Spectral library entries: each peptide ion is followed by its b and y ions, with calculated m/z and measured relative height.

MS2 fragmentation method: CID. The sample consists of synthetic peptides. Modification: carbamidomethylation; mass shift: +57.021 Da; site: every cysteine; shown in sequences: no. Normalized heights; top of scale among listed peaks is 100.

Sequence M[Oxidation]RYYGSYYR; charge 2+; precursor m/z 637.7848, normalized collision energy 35
'304.144' '12' (b2); '315.639' '1' (b4(2+)); '323.153' '1' (y5(2+)); '338.182' '6' (y2); '344.150' '2' (b5(2+)); '467.207' '8' (b3)
'469.197' '3' (b7(2+)); '486.217' '11' (y7(2+)); '501.246' '12' (y3); '550.729' '8' (b8(2+)); '564.267' '17' (y8(2+)); '588.278' '71' (y4)
'630.270' '34' (b4); '645.299' '37' (y5); '687.292' '8' (b5); '774.324' '16' (b6); '808.362' '55' (y6); '937.387' '54' (b7)
'971.426' '100' (y7); '1100.451' '47' (b8); '1127.527' '2' (y8)

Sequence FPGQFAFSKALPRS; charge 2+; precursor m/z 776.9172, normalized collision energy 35
'245.128' '6' (b2); '262.151' '10' (y2); '302.150' '4' (b3); '359.204' '37' (y3); '379.730' '1' (y7(2+)); '430.208' '17' (b4)
'453.264' '2' (y8(2+)); '472.288' '28' (y4); '541.277' '1' (b10(2+)); '543.325' '42' (y5); '562.317' '7' (y10(2+)); '577.277' '7' (b5)
'626.346' '17' (y11(2+)); '646.345' '7' (b12(2+)); '648.314' '12' (b6); '654.857' '65' (y12(2+)); '671.420' '29' (y6); '703.383' '100' (y13(2+))
'724.396' '37' (b13(2+)); '758.452' '61' (y7); '795.382' '6' (b7); '882.414' '3' (b8); '905.520' '58' (y8); '976.557' '67' (y9)
'1010.509' '17' (b9); '1081.547' '16' (b10); '1123.626' '57' (y10); '1194.631' '45' (b11); '1251.684' '9' (y11); '1291.683' '4' (b12)
'1308.706' '22' (y12); '1405.759' '1' (y13)

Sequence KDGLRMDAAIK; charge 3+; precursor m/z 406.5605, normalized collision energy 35
'147.113' '10' (y1); '151.079' '1' (b3(2+)); '166.121' '1' (y3(2+)); '207.621' '1' (b4(2+)); '244.129' '2' (b2); '259.153' '1' (y5(2+))
'260.197' '3' (y2); '285.672' '1' (b5(2+)); '301.151' '1' (b3); '324.673' '1' (y6(2+)); '331.234' '1' (y3); '402.271' '3' (y4)
'408.705' '1' (b7(2+)); '414.235' '1' (b4); '444.224' '1' (b8(2+)); '459.265' '1' (y8(2+)); '487.776' '39' (y9(2+)); '517.298' '2' (y5)
'536.284' '19' (b10(2+)); '545.290' '100' (y10(2+)); '570.336' '2' (b5); '648.339' '1' (y6); '701.376' '1' (b6); '804.440' '1' (y7)
'816.403' '1' (b7); '887.440' '1' (b8); '917.524' '1' (y8); '958.477' '2' (b9)

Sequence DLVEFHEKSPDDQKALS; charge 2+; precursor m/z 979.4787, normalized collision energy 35
'290.171' '1' (y3); '328.187' '3' (b3); '418.266' '2' (y4); '437.219' '1' (y8(2+)); '457.229' '2' (b4); '543.267' '2' (b9(2+))
'544.783' '1' (y10(2+)); '546.325' '8' (y5); '591.793' '1' (b10(2+)); '604.298' '2' (b5); '609.304' '1' (y11(2+)); '649.307' '1' (b11(2+))
'661.352' '4' (y6); '677.833' '1' (y12(2+)); '706.820' '3' (b12(2+)); '741.357' '10' (b6); '751.368' '7' (y13(2+)); '770.849' '2' (b13(2+))
'776.378' '1' (y7); '815.889' '3' (y14(2+)); '834.897' '16' (b14(2+)); '865.423' '4' (y15(2+)); '870.399' '55' (b7); '870.415' '55' (b15(2+))
'873.431' '11' (y8); '921.965' '10' (y16(2+)); '926.957' '100' (b16(2+)); '960.463' '9' (y9); '998.494' '11' (b8); '1085.526' '8' (b9)
'1088.558' '9' (y10); '1182.579' '2' (b10); '1217.601' '6' (y11); '1297.606' '13' (b11); '1354.660' '6' (y12); '1412.633' '28' (b12)
'1501.728' '2' (y13); '1540.691' '4' (b13); '1630.771' '1' (y14); '1668.786' '1' (b14); '1729.839' '1' (y15); '1739.823' '1' (b15)
'1852.908' '1' (b16)

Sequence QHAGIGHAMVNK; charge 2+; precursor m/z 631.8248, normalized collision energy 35
'261.156' '26' (y2); '266.125' '15' (b2); '337.162' '9' (b3); '350.184' '3' (y6(2+)); '351.178' '4' (b7(2+)); '360.224' '23' (y3)
'435.237' '1' (y8(2+)); '452.216' '5' (b9(2+)); '491.265' '39' (y4); '499.266' '23' (y10(2+)); '501.751' '18' (b10(2+)); '507.267' '20' (b5)
'558.772' '41' (b11(2+)); '562.302' '24' (y5); '564.289' '9' (b6); '567.795' '100' (y11(2+)); '699.361' '32' (y6); '701.348' '16' (b7)
'756.382' '87' (y7); '772.385' '14' (b8); '869.466' '22' (y8); '903.425' '17' (b9); '926.488' '42' (y9); '997.525' '75' (y10)
'1002.494' '28' (b10); '1116.537' '41' (b11); '1134.584' '17' (y11)

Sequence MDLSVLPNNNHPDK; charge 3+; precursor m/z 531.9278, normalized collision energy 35
'247.075' '18' (b2); '305.651' '1' (y5(2+)); '359.193' '2' (y3); '360.159' '10' (b3); '447.191' '5' (b4); '468.220' '23' (y8(2+))
'496.251' '1' (y4); '524.762' '26' (y9(2+)); '546.259' '2' (b5); '574.296' '41' (y10(2+)); '610.294' '1' (y5); '617.812' '50' (y11(2+))
'618.296' '18' (b11(2+)); '659.343' '3' (b6); '666.822' '1' (b12(2+)); '674.354' '100' (y12(2+)); '724.335' '1' (b13(2+)); '724.337' '1' (y6)
'731.868' '52' (y13(2+)); '756.396' '1' (b7); '838.380' '1' (y7); '935.433' '5' (y8); '1048.517' '1' (y9)

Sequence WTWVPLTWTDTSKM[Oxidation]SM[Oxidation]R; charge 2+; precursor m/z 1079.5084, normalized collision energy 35
'322.154' '1' (y2); '409.186' '2' (y3); '474.214' '13' (b3); '494.215' '1' (y8(2+)); '556.222' '5' (y4); '573.282' '13' (b4)
'637.779' '1' (y10(2+)); '670.335' '1' (b5); '684.317' '5' (y5); '688.303' '4' (y11(2+)); '771.349' '4' (y6); '783.419' '5' (b6)
'793.371' '60' (y13(2+)); '842.905' '16' (y14(2+)); '872.396' '22' (y7); '875.419' '2' (b14(2+)); '884.466' '5' (b7); '935.945' '25' (y15(2+))
'986.469' '4' (y16(2+)); '987.423' '8' (y8); '992.453' '3' (b16(2+)); '1070.546' '40' (b8); '1088.471' '4' (y9); '1171.594' '1' (b9)
'1274.550' '13' (y10); '1286.620' '7' (b10); '1375.598' '11' (y11); '1387.668' '2' (b11); '1474.700' '1' (b12); '1488.682' '3' (y12)
'1585.735' '100' (y13); '1602.795' '2' (b13); '1684.803' '2' (y14); '1749.830' '1' (b14); '1836.863' '1' (b15); '1870.883' '1' (y15)
'1983.898' '2' (b16)

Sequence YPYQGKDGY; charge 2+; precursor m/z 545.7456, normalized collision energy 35
'182.081' '5' (y1); '239.103' '5' (y2); '241.616' '1' (y4(2+)); '261.123' '17' (b2); '270.127' '1' (y5(2+)); '334.156' '1' (y6(2+))
'354.130' '3' (y3); '369.184' '1' (b6(2+)); '415.688' '19' (y7(2+)); '424.187' '8' (b3); '426.698' '5' (b7(2+)); '455.209' '13' (b8(2+))
'464.214' '100' (y8(2+)); '482.225' '3' (y4); '539.246' '30' (y5); '552.245' '2' (b4); '609.267' '1' (b5); '667.305' '12' (y6)
'737.362' '9' (b6); '830.368' '42' (y7); '852.389' '7' (b7); '909.410' '4' (b8); '927.421' '15' (y8)

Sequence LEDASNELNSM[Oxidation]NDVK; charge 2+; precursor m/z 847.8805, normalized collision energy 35
'243.134' '3' (b2); '246.181' '7' (y2); '358.161' '9' (b3); '361.208' '4' (y3); '412.184' '1' (y7(2+)); '429.198' '10' (b4)
'475.251' '16' (y4); '516.230' '10' (b5); '590.269' '2' (y10(2+)); '622.286' '15' (y5); '630.273' '12' (b6); '633.785' '7' (y11(2+))
'669.304' '4' (y12(2+)); '709.319' '68' (y6); '726.817' '48' (y13(2+)); '759.316' '34' (b7); '791.339' '6' (y14(2+)); '823.361' '100' (y7)
'872.400' '27' (b8); '936.445' '75' (y8); '986.443' '26' (b9); '1065.488' '28' (y9); '1073.475' '8' (b10); '1179.531' '34' (y10)
'1220.510' '10' (b11); '1266.563' '41' (y11); '1334.553' '6' (b12); '1337.600' '10' (y12); '1449.580' '24' (b13); '1452.627' '13' (y13)
'1548.648' '20' (b14)